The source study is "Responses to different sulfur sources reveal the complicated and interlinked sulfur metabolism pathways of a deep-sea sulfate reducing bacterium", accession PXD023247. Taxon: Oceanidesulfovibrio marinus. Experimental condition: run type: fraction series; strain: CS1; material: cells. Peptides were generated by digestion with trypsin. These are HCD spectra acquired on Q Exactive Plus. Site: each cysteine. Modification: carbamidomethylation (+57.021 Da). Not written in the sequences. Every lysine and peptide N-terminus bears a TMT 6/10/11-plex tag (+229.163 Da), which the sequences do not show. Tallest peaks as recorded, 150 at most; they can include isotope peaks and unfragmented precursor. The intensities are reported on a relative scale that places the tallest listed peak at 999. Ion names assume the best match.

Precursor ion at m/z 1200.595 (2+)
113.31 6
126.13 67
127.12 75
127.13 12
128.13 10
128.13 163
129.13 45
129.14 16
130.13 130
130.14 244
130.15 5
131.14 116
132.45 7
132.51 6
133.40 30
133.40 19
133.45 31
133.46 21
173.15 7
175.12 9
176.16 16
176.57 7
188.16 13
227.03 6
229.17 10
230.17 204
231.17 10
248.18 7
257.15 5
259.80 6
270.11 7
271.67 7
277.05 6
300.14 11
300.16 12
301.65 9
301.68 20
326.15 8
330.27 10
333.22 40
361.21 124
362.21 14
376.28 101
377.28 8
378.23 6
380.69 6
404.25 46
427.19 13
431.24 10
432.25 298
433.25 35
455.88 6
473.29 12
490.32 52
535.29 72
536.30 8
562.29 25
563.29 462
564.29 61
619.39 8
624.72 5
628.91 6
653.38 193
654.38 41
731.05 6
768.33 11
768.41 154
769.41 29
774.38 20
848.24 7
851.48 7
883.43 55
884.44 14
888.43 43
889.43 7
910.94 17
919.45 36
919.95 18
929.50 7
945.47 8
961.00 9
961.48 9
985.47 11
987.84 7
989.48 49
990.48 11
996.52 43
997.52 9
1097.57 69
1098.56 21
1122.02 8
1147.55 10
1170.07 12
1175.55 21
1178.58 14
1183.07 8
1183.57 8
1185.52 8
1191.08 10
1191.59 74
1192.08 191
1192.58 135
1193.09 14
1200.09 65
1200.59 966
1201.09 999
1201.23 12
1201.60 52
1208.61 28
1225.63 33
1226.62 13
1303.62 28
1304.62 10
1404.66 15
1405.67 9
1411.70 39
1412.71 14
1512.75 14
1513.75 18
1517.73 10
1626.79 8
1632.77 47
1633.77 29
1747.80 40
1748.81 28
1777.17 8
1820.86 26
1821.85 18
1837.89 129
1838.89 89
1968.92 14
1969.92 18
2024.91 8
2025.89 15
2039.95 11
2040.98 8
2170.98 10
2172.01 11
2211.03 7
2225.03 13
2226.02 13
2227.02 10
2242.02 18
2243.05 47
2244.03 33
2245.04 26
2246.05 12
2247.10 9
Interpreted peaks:
1201.09 → prec++ iso1
1200.59 → prec++
563.29 → b3+
432.25 → b2+
130.14 → reporter
230.17 → intact tag
653.38 → y3+
1192.08 → prec-NH3++
128.13 → reporter
768.41 → y4+
1192.58 → prec-NH3++ iso1
130.13 → reporter
1837.89 → y13+
361.21 → b1+
131.14 → reporter
376.28 → y1+
1838.89 → y13+ iso1
127.12 → reporter
1191.59 → prec-H2O++
535.29 → a3+
1097.57 → y7+
126.13 → reporter
564.29 → b3+ iso1
883.43 → y5+
490.32 → y2+
1201.60 → prec++ iso2
989.48 → b7+
1632.77 → b12+
404.25 → a2+
129.13 → reporter
888.43 → b6+
996.52 → y6+
654.38 → y3+ iso1
1747.80 → b13+
333.22 → a1+
1411.70 → y9+
919.45 → y13++
433.25 → b2+ iso1
1225.63 → y8+
769.41 → y4+ iso1
1633.77 → b12+ iso1
1303.62 → b9+
1748.81 → b13+ iso1
1208.61 → y8-NH3+
1820.86 → y13-NH3+
1098.56 → y7+ iso1
1175.55 → b8+
774.38 → b5+
1821.85 → y13-NH3+ iso1
1969.92 → y14+ iso1
919.95 → y13++ iso1
1513.75 → y10+ iso1
910.94 → y13-NH3++
129.14 → reporter
1404.66 → b10+
2025.89 → b15+ iso1
1412.71 → y9+ iso1
362.21 → b1+ iso1
1968.92 → y14+
1512.75 → y10+
1193.09 → prec-NH3++ iso2
884.44 → y5+ iso1
1226.62 → y8+ iso1
427.19 → internal-PNNT
127.13 → reporter
473.29 → y2-NH3+
300.14 → internal-AMP
990.48 → b7+ iso1
128.13 → reporter
231.17 → intact tag iso1
1304.62 → b9+ iso1
1147.55 → a8+
961.48 → a7+
997.52 → y6+ iso1
1405.67 → b10+ iso1
377.28 → y1+ iso1
326.15 → internal-PNN
2024.91 → b15+
536.30 → a3+ iso1
1626.79 → y11+
889.43 → b6+ iso1
130.15 → reporter
Rank 1: MAMPNNTWQTLDDYNK - 99%
Modifications: only the fixed ones
Elemental formula: C99[13C]8H164N24[15N]2O32S2
Calculated monoisotopic mass: 2399.1655 Da
Taxon: Oceanidesulfovibrio marinus
Cleavage: one end was not made by the enzyme
Stretches of unproven order: P4-N5